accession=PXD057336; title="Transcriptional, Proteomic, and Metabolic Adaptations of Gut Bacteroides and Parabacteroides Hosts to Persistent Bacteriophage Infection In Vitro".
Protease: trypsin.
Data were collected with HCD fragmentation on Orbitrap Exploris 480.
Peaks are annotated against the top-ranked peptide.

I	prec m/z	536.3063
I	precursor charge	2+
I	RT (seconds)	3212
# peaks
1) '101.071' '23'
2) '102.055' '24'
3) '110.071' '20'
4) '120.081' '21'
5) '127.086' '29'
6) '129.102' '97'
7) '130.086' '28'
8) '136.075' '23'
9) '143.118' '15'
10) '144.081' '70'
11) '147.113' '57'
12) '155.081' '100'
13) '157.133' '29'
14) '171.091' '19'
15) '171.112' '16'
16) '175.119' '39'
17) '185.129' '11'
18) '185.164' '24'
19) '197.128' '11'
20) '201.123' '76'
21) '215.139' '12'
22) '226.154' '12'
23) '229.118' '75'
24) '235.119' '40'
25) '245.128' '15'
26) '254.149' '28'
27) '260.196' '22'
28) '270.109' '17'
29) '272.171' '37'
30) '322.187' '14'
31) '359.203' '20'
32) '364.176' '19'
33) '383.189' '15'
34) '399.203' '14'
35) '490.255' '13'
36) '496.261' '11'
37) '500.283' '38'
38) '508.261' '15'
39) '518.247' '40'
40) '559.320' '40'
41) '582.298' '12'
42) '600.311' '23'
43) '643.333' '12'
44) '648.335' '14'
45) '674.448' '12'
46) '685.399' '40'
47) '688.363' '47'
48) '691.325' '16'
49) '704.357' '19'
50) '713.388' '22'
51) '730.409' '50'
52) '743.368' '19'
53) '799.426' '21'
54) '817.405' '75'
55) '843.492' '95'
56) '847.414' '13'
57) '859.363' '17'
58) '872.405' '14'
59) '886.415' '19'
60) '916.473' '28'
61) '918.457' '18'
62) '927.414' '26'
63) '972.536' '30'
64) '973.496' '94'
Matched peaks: 101.071 = immonium Q; 102.055 = immonium E; 129.102 = y1-18; 130.086 = y1-17; 147.113 = y1; 201.123 = a2; 229.118 = b2; 260.196 = y2; 713.388 = y6-17; 730.409 = y6; 843.492 = y7; 972.536 = y8
Leading candidate: VEINQEVLK [99%]
Modified residues: none | Molecular formula: C47H82N12O16 | Monoisotopic mass: 1070.5972 Da | Mass error: +0.8 ppm | Bonds covered: 5 of 8 | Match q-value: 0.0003 | Neutral mass: 1070.598 Da